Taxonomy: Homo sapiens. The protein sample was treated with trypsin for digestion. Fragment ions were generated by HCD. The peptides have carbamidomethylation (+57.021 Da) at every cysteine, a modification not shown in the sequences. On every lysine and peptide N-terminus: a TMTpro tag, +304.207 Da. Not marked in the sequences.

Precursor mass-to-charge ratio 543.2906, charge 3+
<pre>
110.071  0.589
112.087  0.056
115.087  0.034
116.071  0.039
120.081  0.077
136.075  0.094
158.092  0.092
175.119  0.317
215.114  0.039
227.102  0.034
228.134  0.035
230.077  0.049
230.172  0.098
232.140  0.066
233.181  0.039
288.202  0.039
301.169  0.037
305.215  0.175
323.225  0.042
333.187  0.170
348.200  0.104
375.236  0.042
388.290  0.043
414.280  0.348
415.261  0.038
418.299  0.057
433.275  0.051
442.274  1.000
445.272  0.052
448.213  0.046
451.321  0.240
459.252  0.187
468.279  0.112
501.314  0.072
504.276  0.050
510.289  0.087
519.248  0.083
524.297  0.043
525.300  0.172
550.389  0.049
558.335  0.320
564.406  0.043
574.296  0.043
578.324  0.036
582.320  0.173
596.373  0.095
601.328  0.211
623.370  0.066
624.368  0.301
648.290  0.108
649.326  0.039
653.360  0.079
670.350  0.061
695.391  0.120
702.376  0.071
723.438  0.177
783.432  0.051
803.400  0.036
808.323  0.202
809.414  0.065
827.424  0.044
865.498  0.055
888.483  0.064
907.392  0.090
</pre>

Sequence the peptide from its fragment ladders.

A neutral mass of 1626.850 Da follows from the precursor at m/z 543.2906 with charge 3+.

From a start of water plus a proton (19.018), the y ions read from the C-terminal end:
y1 175.119: +156.101 = R
y2 288.202: +113.083 = L/I
y3 375.236: +87.034 = S
y4 504.276: +129.040 = E
y5 601.328: +97.052 = P
y6 702.376: +101.048 = T
y8 888.483: +186.107 = perhaps S + V (order unknown)
Step from the final y ion to the whole peptide (MH+): 739.37 = an unassigned stretch

b series, N-terminal residue first, counted from a proton (1.007):
b1 468.279: +467.272 = Y with the terminal +304.21
b2 582.320: +114.041 = N
b3 653.360: +71.040 = A
b5 827.424: +174.064 = maybe S + S

The complement of y 888.483 lies 87.02 from b 653.360: S
The complement of y 888.483 lies 87.04 from b 827.424: S
The complement of y 702.376 lies 99.06 from b 827.424: V

The peptide that matches is YNASSVTPESLR, with a calculated mass of 1626.854 Da. Note that the steps do not separate L from I.

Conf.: confident
Peak annotations:
112.087  R-NH3 immonium
136.075  Y immonium
158.092  y1-NH3+
175.119  y1+
288.202  y2+
301.169  y5++
305.215  whole tag
375.236  y3+
468.279  b1+
504.276  y4+
582.320  b2+
601.328  y5+
653.360  b3+
702.376  y6+
783.432  y7-H2O+
809.414  b5-H2O+
827.424  b5+
888.483  y8+